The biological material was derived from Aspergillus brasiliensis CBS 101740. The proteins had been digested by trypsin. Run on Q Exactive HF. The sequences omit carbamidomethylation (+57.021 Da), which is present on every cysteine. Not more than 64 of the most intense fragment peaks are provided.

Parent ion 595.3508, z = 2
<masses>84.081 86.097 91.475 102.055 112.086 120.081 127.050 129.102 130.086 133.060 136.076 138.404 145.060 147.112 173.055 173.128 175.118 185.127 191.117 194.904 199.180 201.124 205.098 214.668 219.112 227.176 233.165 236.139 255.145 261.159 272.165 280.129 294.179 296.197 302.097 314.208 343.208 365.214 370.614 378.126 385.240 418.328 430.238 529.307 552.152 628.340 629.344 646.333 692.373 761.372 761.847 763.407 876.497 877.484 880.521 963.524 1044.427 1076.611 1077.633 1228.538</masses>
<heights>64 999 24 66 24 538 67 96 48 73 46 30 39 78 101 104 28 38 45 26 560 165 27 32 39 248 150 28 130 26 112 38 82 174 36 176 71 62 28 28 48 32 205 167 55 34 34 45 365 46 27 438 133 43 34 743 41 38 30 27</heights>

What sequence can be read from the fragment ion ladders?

Precursor m/z = 595.3508, charge = 2+, neutral mass = 1188.687 Da.

y ladder, starting at 19.018 for water plus a proton, read from the C-terminus:
y1 175.118: +156.100 = R
y3 343.208: +168.090 = perhaps A + P (order unknown)
y4 430.238: +87.030 = S
y5 529.307: +99.069 = V
y6 692.373: +163.066 = Y
y7 763.407: +71.034 = A
y8 876.497: +113.090 = L/I
y9 963.524: +87.027 = S
y10 1076.611: +113.087 = L/I
Last y ion to MH+: 113.08 = L/I

b series from the N-terminal end, starting value H+ (1.007):
b2 227.176: +226.169 = maybe L/I + L/I
b3 314.208: +87.032 = S

So far the sequence reads LLSLAYVS(168.090 Da)R, with masses in place of the unread parts. Any L could be I.

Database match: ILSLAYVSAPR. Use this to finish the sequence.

AP accounts for the 168.090 gap (calc. 168.090).
Peptide mass: 1188.687 Da (calculated).

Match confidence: 0.99
Explained peaks: Imm-L/I = 86.10, Imm-R-NH3 = 112.09, Imm-Y = 136.08, internal LS-CO = 173.13, y1 = 175.12, internal LA = 185.13, a2 = 199.18, internal LS = 201.12, b2 = 227.18, y2-NH3 = 255.15, b3-H2O = 296.20, b3 = 314.21, y3 = 343.21, y4 = 430.24, y5 = 529.31, y6 = 692.37, y7 = 763.41, y8 = 876.50, y9 = 963.52, y10 = 1076.61